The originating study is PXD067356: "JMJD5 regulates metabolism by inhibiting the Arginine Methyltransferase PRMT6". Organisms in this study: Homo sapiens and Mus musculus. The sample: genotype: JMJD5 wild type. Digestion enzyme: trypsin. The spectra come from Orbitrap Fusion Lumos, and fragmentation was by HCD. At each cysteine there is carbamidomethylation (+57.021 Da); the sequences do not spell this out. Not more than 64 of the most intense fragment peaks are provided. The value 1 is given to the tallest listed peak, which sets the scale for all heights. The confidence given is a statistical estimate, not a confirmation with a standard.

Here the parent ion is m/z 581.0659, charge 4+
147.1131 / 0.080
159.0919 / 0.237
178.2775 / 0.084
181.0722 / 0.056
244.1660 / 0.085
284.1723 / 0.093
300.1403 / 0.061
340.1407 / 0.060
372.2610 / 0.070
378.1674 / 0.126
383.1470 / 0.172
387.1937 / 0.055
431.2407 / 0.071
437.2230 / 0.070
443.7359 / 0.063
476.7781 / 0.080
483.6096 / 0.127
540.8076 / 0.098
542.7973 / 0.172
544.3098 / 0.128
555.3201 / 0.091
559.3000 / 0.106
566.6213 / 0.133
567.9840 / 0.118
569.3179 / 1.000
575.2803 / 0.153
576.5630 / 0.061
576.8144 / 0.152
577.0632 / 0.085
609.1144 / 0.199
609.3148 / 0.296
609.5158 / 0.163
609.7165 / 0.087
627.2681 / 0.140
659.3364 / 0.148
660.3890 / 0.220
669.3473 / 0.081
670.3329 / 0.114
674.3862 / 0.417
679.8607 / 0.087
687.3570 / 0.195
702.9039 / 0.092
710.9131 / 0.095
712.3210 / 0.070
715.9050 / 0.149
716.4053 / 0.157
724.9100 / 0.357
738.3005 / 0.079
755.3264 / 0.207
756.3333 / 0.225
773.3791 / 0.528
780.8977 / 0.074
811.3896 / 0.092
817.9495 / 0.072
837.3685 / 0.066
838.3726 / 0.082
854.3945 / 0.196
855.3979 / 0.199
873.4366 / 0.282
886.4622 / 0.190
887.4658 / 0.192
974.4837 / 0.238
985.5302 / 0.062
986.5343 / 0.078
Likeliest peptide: RTVRPWGVQGPLTWQQFHK (0.99)
PTMs: none
Elemental formula: C108H161N33O25
Monoisotopic mass: 2320.2341 Da
Precursor error: +0.2 ppm
Share of listed intensity explained: 43%
Bonds covered: 10 of 18
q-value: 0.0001
Precursor neutral mass: 2320.234 Da
Explained peaks: 569.3179 [b10^2] | 674.3862 [b12^2] | 724.9100 [b13^2] | 873.4366 [y6] | 974.4837 [y7] | 159.0919 [immonium W] | 687.3570 [y5] | 716.4053 [b13-18^2+i] | 576.8144 [prec-17^4] | 715.9050 [b13-18^2] | 483.6096 [b13^3] | 670.3329 [y5-17] | 559.3000 [y4] | 540.8076 [b9^2] | 284.1723 [y2] | 577.0632 [prec-17^4+i] | 476.7781 [b8^2] | 147.1131 [y1] | 817.9495 [b14^2] | 431.2407 [y3] | 437.2230 [y6^2] | 576.5630 [prec-18^4]